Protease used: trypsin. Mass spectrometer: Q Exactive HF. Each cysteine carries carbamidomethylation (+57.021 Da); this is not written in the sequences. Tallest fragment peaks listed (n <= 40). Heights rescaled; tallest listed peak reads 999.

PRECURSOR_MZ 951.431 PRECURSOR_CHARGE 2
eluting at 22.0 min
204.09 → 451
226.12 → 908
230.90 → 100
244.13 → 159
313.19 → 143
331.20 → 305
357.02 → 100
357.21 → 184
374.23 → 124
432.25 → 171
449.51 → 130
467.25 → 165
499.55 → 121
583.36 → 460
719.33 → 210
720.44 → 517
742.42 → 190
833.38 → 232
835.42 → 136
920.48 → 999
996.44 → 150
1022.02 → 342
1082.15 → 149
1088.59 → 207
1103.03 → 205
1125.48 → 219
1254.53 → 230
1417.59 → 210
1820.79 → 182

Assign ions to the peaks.
719.33: y6, 833.38: y7 +N, 996.44: y8 +Y, 1125.48: y9 +E, 1254.53: y10 +E, 1417.59: y11 +Y, 244.13: b3 +ATA, 357.21: b4 +L, 226.12: b3-H2O, 467.25: b5-H2O, 313.19: internal ALQ

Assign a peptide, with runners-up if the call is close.
ATALQYEEYNKENNNT (very strong, 99%)

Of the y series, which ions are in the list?
y6, y7, y8, y9, y10 and y11.

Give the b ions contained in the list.
b3 and b4.

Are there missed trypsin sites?
Yes, 1; the enzyme did not cut after K11.